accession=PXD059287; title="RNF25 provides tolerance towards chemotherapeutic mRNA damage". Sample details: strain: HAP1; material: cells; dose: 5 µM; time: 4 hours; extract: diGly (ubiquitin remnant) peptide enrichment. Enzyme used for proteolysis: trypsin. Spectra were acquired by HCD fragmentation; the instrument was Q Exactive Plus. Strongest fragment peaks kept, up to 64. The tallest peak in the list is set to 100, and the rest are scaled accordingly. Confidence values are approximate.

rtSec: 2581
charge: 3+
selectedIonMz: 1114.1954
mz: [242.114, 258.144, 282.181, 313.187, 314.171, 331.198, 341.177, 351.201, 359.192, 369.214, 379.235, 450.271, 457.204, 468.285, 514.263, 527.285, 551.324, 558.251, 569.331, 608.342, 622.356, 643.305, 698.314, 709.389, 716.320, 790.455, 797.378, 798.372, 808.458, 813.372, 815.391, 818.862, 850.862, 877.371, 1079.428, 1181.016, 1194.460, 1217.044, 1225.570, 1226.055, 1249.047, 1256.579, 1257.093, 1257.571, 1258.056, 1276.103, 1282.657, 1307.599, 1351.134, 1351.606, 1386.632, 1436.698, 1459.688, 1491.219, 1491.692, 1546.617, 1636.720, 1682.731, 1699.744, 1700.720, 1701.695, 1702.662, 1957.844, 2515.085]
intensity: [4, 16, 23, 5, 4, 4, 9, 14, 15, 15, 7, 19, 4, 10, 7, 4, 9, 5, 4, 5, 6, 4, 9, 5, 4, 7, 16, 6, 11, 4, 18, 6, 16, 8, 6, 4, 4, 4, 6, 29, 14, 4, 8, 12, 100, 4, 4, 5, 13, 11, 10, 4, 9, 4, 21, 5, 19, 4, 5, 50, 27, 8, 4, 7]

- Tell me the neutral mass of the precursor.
  Subtract 1.00728 from the m/z and multiply the result by 3: 3339.564 Da.

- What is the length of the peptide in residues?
  33 residues long.

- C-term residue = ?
  The residue is lysine (K).

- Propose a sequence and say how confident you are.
  TVGTPIASVPGSTNTGTVPGSEK[Label:13C(6)15N(2)]DSDSM[Oxidation]ETEEK[Label:13C(6)15N(2)] - 0.99

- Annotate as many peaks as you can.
  242.114 [internal PGS], 258.144 [b3+], 282.181 [internal PIA], 331.198 [a4+], 341.177 [b4-H2O+], 359.192 [b4+], 369.214 [internal GTPI], 457.204 [internal PGSTN], 468.285 [internal PIASV], 514.263 [y4+], 551.324 [b6-H2O+], 558.251 [internal PGSTNT], 569.331 [b6+], 622.356 [b7-H2O+], 643.305 [y5+], 709.389 [b8-H2O+], 808.458 [b9-H2O+], 813.372 [y7-CH4SO+], 818.862 [y15-CH4SO++], 850.862 [y15++], 877.371 [y7+], 1079.428 [y9+], 1181.016 [y22++], 1194.460 [y10+], 1226.055 [y24-CH4SO++], 1249.047 [y24-H2O++], 1258.056 [y24++], 1276.103 [b27++], 1282.657 [b14+], 1307.599 [y25++], 1386.632 [y27++], 1459.688 [y29-CH4SO++], 1491.692 [y29++], 1546.617 [y13+], 1636.720 [y15-CH4SO+], 1682.731 [y15-H2O+], 1700.720 [y15+], 1957.844 [y18+], 2515.085 [y24+]

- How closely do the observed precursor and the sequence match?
  Since the calculated m/z is 1114.1900, the error works out to +4.8 ppm.